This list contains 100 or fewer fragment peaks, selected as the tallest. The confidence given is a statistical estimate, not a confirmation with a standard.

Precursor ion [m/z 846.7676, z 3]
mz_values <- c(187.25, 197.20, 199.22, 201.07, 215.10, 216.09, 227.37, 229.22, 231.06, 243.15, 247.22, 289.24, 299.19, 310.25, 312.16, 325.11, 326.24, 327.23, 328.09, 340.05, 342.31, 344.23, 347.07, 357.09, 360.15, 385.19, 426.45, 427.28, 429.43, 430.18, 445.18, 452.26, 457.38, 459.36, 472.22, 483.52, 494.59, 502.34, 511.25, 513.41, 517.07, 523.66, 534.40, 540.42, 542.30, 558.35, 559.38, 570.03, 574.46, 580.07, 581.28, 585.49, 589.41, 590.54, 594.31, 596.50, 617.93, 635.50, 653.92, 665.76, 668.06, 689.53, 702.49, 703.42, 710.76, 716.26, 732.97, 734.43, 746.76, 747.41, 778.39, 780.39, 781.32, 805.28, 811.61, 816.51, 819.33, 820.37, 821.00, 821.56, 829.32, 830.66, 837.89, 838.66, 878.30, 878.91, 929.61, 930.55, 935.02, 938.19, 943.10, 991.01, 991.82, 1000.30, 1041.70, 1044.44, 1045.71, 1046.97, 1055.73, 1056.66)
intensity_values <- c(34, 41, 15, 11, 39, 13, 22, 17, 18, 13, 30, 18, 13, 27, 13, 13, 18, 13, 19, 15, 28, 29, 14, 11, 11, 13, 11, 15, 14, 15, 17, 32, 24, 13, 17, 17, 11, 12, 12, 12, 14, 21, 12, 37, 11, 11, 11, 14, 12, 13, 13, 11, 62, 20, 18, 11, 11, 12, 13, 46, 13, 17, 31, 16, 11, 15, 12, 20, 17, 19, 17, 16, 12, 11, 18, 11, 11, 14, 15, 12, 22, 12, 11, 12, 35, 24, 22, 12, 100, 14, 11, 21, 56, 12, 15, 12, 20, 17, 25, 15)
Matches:
#1 LTLTELIDFYGIDDNLLHYNR (secure, 99%)
Mods: none | Molecular formula: C116H176N28O36 | Monoisotopic mass: 2537.2802 Da | Cleavages seen: 10 of 20 | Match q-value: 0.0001 | Source protein: Swi5-dependent recombination DNA repair protein 1 homolog (Sfr1, Q8BP27) | Taxon: Mus musculus | Observed mass: 2537.281 Da | Order not fixed by the main ion series: L1-T2, L3-T4, D8-Y10, G11-D14, N15-L16, N20-R21
Peak identities: 187.25 [a_2] | 197.20 [b_2-H2O] | 215.10 [b_2] | 289.24 [y_2] | 429.43 [b_4] | 452.26 [y_3] | 540.42 [b_5-H2O] | 558.35 [b_5] | 589.41 [y_4] | 590.54 [y_4 13C] | 665.76 [y_11++] | 702.49 [y_5] | 703.42 [y_5 13C] | 878.30 [y_14++] | 929.61 [y_7] | 930.55 [y_7 13C] | 1055.73 [y_17++]

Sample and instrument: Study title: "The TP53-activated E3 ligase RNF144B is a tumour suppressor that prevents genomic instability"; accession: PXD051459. The sample comes from Mus musculus. The study asks which proteins the TP53 target E3 ubiquitin ligase RNF144B controls during suppression of transformation. Oncogene-expressing (E1A and HRas G12V) mouse embryonic fibroblasts carrying a control shRNA against Renilla luciferase or an shRNA against Rnf144b were compared by label-free steady-state proteomics in three biological replicates each. Sample details: material: oncogene-expressing (E1A, HRas G12V) mouse embryonic fibroblasts; genotype: Rnf144b knockdown (shRNA); medium: DMEM with 10% FBS. The protease used was trypsin. Recorded with HCD fragmentation (instrument: Orbitrap Eclipse). Expect fragment mass errors of up to 0.5 m/z.